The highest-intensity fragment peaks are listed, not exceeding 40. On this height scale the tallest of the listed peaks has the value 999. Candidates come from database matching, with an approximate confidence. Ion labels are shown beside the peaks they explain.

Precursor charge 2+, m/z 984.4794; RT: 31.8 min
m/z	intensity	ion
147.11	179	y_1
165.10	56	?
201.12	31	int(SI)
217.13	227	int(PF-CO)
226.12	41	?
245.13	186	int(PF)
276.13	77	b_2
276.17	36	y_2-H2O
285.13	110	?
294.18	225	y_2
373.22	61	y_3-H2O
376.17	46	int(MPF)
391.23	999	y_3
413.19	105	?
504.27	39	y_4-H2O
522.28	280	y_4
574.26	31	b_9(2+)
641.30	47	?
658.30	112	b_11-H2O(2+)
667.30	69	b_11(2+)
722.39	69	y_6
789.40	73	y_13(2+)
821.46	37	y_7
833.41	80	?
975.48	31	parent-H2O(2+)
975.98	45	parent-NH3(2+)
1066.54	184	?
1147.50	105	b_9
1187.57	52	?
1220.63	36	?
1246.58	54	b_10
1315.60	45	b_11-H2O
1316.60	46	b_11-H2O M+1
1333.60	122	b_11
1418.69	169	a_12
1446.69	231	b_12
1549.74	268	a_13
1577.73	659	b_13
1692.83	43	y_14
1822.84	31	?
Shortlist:
1. FQDEEVQRDVSIMPFK	near certain
Modifications: none; Molecular formula: C87H134N22O28S; Precursor mass error: -0.8 ppm; Bond coverage: 9 of 15

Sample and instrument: Enzyme: trypsin. These are HCD spectra acquired on Q Exactive.